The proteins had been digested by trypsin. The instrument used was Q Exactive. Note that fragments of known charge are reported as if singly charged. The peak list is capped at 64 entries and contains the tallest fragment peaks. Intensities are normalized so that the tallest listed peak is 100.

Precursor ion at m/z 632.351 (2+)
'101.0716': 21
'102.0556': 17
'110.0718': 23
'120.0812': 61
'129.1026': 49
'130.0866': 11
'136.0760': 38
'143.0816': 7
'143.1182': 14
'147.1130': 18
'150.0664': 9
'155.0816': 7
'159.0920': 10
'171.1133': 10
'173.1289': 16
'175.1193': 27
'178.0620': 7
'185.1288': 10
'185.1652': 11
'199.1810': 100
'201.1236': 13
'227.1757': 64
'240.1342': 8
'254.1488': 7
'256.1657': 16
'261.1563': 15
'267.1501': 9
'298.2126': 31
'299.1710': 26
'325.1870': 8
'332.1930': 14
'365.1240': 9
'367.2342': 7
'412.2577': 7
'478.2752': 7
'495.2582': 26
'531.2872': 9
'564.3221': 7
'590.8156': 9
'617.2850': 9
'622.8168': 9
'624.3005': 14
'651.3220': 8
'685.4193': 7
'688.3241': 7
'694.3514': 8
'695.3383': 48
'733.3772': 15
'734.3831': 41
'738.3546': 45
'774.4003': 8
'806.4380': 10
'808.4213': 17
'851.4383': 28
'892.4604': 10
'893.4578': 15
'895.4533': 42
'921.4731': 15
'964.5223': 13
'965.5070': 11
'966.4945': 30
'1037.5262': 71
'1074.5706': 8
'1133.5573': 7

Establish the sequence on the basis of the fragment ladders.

Precursor m/z 632.351, charge 2+, neutral mass 1262.687 Da.

The y ions, taken from the C-terminus, build up from water plus a proton (19.018):
y1 147.1130: +128.0952 = K
y2 261.1563: +114.0433 = N
y3 332.1930: +71.0367 = A
y4 495.2582: +163.0652 = Y
y5 624.3005: +129.0423 = E
y6 695.3383: +71.0378 = A
y7 808.4213: +113.0830 = L/I
y8 895.4533: +87.0320 = S
y9 966.4945: +71.0412 = A
y10 1037.5262: +71.0317 = A
Step from the final y ion to the whole peptide (MH+): 226.17 = a mass that would fit L/I + L/I

b series, N-terminal residue first, counted from a proton (1.007):
b2 227.1757: +226.1684 = a mass that would fit L/I + L/I
b3 298.2126: +71.0369 = A

Putting the steps together: [226.1684 Da]AASLAEYANK. This is not a full sequence. Mass does not tell L from I, so L stands for either.

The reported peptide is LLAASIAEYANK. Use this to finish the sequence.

- LL: calculated 226.168, observed 226.1684
The whole peptide comes to 1262.687 Da, against 1262.687 measured.

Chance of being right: 0.99
Ions assigned: y1 (147.1130) | y2 (261.1563) | y3 (332.1930) | y4 (495.2582) | y5 (624.3005) | y6 (695.3383) | y7 (808.4213) | y8 (895.4533) | y9 (966.4945) | y10 (1037.5262) | b2 (227.1757) | b3 (298.2126) | y1-H2O (129.1026) | y1-NH3 (130.0866) | a2 (199.1810) | AA internal (143.0816) | SI-CO internal (173.1289) | LA internal (185.1288) | SI internal (201.1236) | LAA internal (256.1657) | imm(E) (102.0556) | imm(Y) (136.0760)